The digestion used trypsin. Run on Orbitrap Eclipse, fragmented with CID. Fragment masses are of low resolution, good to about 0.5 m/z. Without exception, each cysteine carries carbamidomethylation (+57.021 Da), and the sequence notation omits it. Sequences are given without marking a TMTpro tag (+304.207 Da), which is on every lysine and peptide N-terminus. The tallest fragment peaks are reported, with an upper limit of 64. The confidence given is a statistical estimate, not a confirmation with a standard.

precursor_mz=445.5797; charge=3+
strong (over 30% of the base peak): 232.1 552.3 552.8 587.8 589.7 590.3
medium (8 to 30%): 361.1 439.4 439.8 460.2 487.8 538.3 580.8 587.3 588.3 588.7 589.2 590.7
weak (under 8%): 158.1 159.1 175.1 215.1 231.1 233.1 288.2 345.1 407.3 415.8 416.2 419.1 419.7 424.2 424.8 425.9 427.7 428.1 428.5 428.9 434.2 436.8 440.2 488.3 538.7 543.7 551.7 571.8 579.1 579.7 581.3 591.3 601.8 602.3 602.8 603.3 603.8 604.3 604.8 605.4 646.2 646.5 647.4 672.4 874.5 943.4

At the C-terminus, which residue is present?
Residue: arginine (R).

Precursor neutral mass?
By the relation M = (m/z − 1.00728) × 3, M is 1333.717 Da.

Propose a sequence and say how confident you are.
RNNWVEGR (near certain)

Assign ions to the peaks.
b6^2+ at 552.3; y2 at 232.1; p-H2O^3+ at 439.8; b7^2+ at 580.8; b5^2+ at 487.8; y4 at 460.2; y3 at 361.1; b3-NH3 at 672.4; y1-NH3 at 158.1; y1 at 175.1; y2-NH3 at 215.1; y5 at 646.2; y7 at 874.5

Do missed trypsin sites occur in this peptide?
The chain stayed uncut after R1, which makes 1.